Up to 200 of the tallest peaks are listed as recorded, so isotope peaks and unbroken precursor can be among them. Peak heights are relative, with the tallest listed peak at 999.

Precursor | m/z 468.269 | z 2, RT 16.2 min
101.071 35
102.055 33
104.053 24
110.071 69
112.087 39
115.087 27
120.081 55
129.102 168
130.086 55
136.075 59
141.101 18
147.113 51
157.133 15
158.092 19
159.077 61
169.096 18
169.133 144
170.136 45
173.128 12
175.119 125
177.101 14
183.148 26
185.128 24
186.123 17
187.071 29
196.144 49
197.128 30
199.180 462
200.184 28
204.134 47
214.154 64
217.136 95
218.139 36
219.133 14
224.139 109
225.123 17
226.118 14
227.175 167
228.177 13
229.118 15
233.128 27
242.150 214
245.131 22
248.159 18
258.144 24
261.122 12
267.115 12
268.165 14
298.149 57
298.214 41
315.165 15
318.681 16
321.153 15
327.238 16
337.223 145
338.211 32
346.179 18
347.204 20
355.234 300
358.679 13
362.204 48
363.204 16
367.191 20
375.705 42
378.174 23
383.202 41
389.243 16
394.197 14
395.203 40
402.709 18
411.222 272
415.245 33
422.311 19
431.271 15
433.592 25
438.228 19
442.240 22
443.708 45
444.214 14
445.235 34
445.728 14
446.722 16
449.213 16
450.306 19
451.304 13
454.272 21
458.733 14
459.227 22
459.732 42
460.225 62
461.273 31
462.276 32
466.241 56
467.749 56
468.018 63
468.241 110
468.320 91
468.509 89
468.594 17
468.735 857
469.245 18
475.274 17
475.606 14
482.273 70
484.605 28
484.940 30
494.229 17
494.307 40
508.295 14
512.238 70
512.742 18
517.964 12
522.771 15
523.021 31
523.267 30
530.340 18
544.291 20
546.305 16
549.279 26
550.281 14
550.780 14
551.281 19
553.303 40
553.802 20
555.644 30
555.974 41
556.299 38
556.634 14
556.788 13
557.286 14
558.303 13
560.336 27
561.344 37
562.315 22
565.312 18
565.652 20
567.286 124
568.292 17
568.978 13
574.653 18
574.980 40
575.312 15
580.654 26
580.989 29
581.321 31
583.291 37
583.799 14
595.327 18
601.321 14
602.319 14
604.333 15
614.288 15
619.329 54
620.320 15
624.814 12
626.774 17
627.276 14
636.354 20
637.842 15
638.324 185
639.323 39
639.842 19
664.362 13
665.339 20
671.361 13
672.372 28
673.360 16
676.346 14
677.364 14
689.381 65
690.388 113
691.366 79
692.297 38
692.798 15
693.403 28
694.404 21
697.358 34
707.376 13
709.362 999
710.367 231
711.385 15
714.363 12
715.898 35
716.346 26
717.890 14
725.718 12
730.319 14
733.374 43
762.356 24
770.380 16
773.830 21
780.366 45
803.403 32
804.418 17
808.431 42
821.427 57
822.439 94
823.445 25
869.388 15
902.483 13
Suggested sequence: LIAATAGYR
Confidence: very strong, 99%
Runners-up: none close
Theoretical neutral mass: 934.5236 Da
Cleavages seen: 7 of 8
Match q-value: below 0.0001
Protein match: GDP-L-fucose synthase (fcl, B2URI8)
Position in protein: 300-308
Measured neutral mass: 934.523 Da
Stretches of unproven order: G7-Y8
Identified fragments: 175.119 -> y1, 395.203 -> y3, 466.241 -> y4, 567.286 -> y5, 638.324 -> y6, 709.362 -> y7, 822.439 -> y8, 227.175 -> b2, 298.214 -> b3, 158.092 -> y1-NH3, 321.153 -> y2-NH3, 378.174 -> y3-NH3, 449.213 -> y4-NH3, 549.279 -> y5-H2O, 620.320 -> y6-H2O, 346.179 -> y7-H2O++, 199.180 -> a2, 315.165 -> internal AATA, 112.087 -> R-NH3 immonium, 136.075 -> Y immonium, 200.184 -> a2 isotope, 228.177 -> b2 isotope, 550.281 -> y5-H2O isotope, 568.292 -> y5 isotope, 639.323 -> y6 isotope, 710.367 -> y7 isotope, 823.445 -> y8 isotope
Further peaks fit a co-eluting peptide: LMEVVNTK [z=2] - 147.113 -> y1, 245.131 -> b2, 248.159 -> y2, 362.204 -> y3, 461.273 -> y4, 560.336 -> y5, 689.381 -> y6

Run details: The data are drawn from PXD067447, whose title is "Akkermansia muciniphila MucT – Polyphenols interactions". Sample: Akkermansia muciniphila ATCC BAA-835. Experimental condition: strain: MucT (ATCC BAA-835); material: cells; medium: basal medium; treatment: vehicle control; time: 21 h. Protein digestion was performed with trypsin. The fragmentation method was HCD, and the measurements were made on Orbitrap Exploris 480.